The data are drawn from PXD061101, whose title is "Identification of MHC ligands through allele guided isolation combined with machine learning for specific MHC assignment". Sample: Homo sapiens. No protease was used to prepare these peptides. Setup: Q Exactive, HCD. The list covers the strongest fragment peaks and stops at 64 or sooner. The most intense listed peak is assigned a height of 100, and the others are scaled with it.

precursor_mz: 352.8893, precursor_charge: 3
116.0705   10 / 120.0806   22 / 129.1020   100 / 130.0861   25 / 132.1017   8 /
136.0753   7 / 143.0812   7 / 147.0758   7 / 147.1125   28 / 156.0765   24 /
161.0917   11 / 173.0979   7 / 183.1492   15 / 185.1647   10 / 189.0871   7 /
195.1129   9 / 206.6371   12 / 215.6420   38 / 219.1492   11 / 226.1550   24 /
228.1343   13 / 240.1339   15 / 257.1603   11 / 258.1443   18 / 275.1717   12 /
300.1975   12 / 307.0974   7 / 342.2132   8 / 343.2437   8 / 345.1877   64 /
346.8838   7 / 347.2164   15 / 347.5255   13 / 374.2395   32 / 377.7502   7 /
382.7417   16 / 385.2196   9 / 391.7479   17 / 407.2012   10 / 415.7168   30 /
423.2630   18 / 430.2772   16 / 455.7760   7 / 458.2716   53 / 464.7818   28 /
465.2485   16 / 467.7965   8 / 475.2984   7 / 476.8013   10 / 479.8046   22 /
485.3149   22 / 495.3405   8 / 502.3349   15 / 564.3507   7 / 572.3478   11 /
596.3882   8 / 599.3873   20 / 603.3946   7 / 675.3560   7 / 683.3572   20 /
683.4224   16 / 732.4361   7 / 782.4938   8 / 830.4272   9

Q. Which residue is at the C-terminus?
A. Lysine, written K.

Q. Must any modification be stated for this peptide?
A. The answer is no.

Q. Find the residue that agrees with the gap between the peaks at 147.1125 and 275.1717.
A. A residue mass of 128.0586, that of glutamine (Q), matches the observed gap of 128.0592.

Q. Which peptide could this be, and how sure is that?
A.
* STRIPKVQK | 99%

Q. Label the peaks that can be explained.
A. {"129.1020": "y1-H2O+", "345.1877": "b3+", "458.2716": "b4+", "374.2395": "y3+", "147.1125": "y1+", "130.0861": "y1-NH3+", "226.1550": "int. PK", "485.3149": "y8++", "599.3873": "y5+", "258.1443": "y2-NH3+", "391.7479": "b7++", "382.7417": "b7-H2O++", "683.4224": "b6+", "430.2772": "a4+", "347.2164": "p-NH3+++", "502.3349": "y4+", "228.1343": "int. VQ", "300.1975": "y5++", "275.1717": "y2+", "257.1603": "y2-H2O+", "161.0917": "a2+", "476.8013": "y8-NH3++", "782.4938": "b7+", "342.2132": "b6++", "495.3405": "int. RIPK", "455.7760": "b8++", "189.0871": "b2+", "173.0979": "b3++", "346.8838": "p-H2O+++"}

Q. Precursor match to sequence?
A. The theoretical value, m/z 352.8890, yields a relative error of +0.9 ppm.

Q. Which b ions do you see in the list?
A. b2, b3, b4, b6, b7 and b8.